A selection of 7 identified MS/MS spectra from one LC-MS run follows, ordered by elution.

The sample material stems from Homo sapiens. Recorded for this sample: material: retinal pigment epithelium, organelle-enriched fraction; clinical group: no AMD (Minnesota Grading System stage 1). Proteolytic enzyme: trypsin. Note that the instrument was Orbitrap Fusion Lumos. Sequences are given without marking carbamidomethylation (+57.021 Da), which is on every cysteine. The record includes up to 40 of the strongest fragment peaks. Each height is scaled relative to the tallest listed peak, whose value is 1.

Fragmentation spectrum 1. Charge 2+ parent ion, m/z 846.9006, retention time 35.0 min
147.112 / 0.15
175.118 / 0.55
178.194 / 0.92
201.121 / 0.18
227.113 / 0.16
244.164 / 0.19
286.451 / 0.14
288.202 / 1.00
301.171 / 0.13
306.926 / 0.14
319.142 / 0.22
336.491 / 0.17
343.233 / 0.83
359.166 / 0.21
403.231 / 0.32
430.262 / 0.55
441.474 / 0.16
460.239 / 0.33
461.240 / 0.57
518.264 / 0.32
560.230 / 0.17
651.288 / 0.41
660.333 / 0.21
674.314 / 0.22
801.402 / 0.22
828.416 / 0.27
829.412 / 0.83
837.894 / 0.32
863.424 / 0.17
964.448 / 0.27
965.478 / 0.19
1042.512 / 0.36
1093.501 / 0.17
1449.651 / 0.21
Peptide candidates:
#1 SRDIQEALESCQTR, 90%
PTMs: only the fixed ones
Protein match: Transmembrane and coiled-coil domain protein 3 (TMCC3, Q9ULS5)
Protein positions: 373-386
Species: Homo sapiens
Neutral mass: 1691.787 Da
Peak annotations:
ion	m/z
y1 +R	175.118
y5	651.288
y8 +ALE	964.448
y12	1449.651
b3 +SRD	359.166
b9	1042.512
b2-NH3	227.113
precursor-H2O++	837.894

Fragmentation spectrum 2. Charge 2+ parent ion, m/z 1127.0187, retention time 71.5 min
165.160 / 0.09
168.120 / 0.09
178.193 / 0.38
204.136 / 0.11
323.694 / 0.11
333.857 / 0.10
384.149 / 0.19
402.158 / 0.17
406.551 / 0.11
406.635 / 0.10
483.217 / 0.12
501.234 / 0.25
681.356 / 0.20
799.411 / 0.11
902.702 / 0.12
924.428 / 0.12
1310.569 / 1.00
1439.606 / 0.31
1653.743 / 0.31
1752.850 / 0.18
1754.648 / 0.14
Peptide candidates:
#1 GGSEAVVTLEPCEGADTYVNGK, 90%
PTMs: only the fixed ones
Protein match: Kinesin-like protein KIF1A (KIF1A, Q12756)
Protein positions: 549-570
Species: Homo sapiens
Neutral mass: 2252.023 Da
Peak annotations:
ion	m/z
y2 +GK	204.136
y6	681.356
y9 +GAD	924.428
y12 +PCE	1310.569
y13 +E	1439.606
y15 +TL	1653.743
b5	402.158
b6 +V	501.234
b5-H2O	384.149
b6-H2O	483.217

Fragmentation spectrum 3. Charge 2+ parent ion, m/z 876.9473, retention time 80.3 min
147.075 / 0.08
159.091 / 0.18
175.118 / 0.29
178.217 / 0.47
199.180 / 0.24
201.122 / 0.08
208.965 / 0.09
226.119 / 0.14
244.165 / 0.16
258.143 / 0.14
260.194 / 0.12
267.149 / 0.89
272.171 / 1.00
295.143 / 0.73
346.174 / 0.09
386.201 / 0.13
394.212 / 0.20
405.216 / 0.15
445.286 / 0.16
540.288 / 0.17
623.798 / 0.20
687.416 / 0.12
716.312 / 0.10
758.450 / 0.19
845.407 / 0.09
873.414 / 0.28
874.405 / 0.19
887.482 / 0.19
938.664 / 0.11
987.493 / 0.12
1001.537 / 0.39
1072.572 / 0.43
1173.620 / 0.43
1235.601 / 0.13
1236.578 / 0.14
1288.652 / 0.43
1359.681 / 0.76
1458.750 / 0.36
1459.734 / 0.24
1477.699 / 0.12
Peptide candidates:
#1 FFVADTANEALEAAKR, 99%
PTMs: none
Protein match: Succinate--CoA ligase [GDP-forming] subunit beta, mitochondrial (SUCLG2, Q96I99)
Protein positions: 59-74
Species: Homo sapiens
Neutral mass: 1751.880 Da
Peak annotations:
ion	m/z
y1 +R	175.118
y4 +AAK	445.286
y6 +LE	687.416
y7 +A	758.450
y9 +NE	1001.537
y10 +A	1072.572
y11 +T	1173.620
y12 +D	1288.652
y13 +A	1359.681
y14 +V	1458.750
b2 +FF	295.143
b3 +V	394.212
a2	267.149

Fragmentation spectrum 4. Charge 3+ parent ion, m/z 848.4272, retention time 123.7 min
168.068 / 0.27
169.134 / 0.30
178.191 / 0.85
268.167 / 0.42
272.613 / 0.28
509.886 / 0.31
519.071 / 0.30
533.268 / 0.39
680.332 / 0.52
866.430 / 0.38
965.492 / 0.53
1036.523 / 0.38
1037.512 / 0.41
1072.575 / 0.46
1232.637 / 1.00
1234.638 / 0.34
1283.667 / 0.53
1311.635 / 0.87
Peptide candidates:
#1 CETSPRPTPATLPVAVWFGATER, 90%
PTMs: only the fixed ones
Protein match: Plexin-B1 (PLXNB1, O43157)
Protein positions: 1217-1239
Species: Homo sapiens
Neutral mass: 2542.260 Da
Peak annotations:
ion	m/z
y5	533.268
y6 +F	680.332
y7 +W	866.430
y8 +V	965.492
y9 +A	1036.523
y11 +PV	1232.637
b12	1311.635
int(PVA)	268.167

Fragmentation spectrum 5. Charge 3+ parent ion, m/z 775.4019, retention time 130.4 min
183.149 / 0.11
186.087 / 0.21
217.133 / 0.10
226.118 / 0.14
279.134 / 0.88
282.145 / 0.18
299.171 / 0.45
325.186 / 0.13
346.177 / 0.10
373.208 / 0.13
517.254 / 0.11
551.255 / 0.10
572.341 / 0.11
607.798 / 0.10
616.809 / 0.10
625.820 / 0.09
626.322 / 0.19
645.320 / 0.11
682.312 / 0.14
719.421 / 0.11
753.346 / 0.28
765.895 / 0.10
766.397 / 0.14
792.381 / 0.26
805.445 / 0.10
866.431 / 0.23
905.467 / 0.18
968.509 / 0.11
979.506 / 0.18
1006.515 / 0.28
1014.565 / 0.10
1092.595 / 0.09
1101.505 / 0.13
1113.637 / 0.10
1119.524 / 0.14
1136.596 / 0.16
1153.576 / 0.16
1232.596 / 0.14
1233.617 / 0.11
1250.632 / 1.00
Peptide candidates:
#1 ASELDKDTASTIILLASSEMTK, 90%
PTMs: none
Protein match: Maestro heat-like repeat-containing protein family member 1 (MROH1, Q8NDA8)
Protein positions: 77-98
Species: Homo sapiens
Neutral mass: 2323.184 Da
Peak annotations:
ion	m/z
y6	682.312
y7 +A	753.346
y8 +L	866.431
y9 +L	979.506
y10 +I	1092.595
b11	1119.524
b12 +I	1232.596
b12++	616.809
b6-H2O	626.322
b11-H2O	1101.505
b11-H2O++	551.255
b12-H2O++	607.798
int(ASTI)	373.208

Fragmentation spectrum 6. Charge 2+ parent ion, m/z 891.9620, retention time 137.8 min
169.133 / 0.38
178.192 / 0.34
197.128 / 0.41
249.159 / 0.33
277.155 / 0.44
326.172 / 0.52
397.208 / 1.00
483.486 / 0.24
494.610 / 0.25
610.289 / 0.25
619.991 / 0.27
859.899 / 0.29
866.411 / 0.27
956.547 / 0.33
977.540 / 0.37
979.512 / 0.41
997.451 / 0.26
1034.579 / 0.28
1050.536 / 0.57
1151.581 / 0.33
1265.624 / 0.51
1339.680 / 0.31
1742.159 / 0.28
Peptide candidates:
#1 YLLQNTALEVFMANR, 90%
PTMs: none
Protein match: Neurobeachin (NBEA, Q8NFP9)
Protein positions: 2220-2234
Species: Homo sapiens
Neutral mass: 1781.909 Da
Peak annotations:
ion	m/z
y7	866.411
y8 +L	979.512
y9 +A	1050.536
y10 +T	1151.581
y11 +N	1265.624
b2 +YL	277.155
a2	249.159

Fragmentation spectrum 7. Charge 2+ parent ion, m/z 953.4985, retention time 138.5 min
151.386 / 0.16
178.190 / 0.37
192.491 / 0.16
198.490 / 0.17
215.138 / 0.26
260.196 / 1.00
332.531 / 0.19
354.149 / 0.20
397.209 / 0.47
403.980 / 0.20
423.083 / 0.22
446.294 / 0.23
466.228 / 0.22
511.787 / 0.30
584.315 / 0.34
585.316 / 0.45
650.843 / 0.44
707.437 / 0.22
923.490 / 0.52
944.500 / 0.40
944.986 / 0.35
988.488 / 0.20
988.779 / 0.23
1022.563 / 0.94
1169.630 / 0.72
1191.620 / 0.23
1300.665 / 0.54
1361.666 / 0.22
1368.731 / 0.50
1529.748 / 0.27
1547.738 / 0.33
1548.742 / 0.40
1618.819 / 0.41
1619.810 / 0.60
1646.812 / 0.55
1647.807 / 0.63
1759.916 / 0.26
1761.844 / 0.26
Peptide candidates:
#1 ELNARPLEVFMCSVLK, 99%
PTMs: only the fixed ones
Protein match: Small COPII coat GTPase SAR1B (SAR1B, Q9Y6B6)
Protein positions: 167-182
Species: Homo sapiens
Neutral mass: 1904.982 Da
Peak annotations:
ion	m/z
y2 +LK	260.196
y4 +SV	446.294
b5	584.315
b8 +PLE	923.490
b9 +V	1022.563
b9++	511.787
b10 +F	1169.630
b10++	585.316
b11 +M	1300.665
b11++	650.843
b13 +CS	1547.738
b14 +V	1646.812
b15 +L	1759.916
b13-H2O	1529.748
a2	215.138
a14	1618.819
precursor-H2O++	944.500
precursor-NH3++	944.986
b13 M+1	1548.742
a14 M+1	1619.810
b14 M+1	1647.807